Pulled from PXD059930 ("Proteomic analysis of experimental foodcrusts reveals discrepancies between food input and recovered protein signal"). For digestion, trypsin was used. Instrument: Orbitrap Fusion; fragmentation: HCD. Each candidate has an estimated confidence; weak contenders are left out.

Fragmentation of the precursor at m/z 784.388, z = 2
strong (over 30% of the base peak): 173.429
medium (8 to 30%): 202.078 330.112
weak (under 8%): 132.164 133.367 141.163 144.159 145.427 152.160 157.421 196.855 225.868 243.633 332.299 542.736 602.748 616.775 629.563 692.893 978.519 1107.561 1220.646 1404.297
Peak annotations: 330.11 [b3-H2O] | 978.52 [y8] | 1107.56 [y9] | 1220.65 [y10]
Assignment: DTMLEELNLFTNK
Certainty: 90%
Modified residues: none; Share of listed intensity explained: 14%; Cleavages seen: 3 of 12; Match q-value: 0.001; Protein's organism: Salmo salar; Measured neutral mass: 1566.761 Da; Order not fixed by the main ion series: D1-M3, E6-K13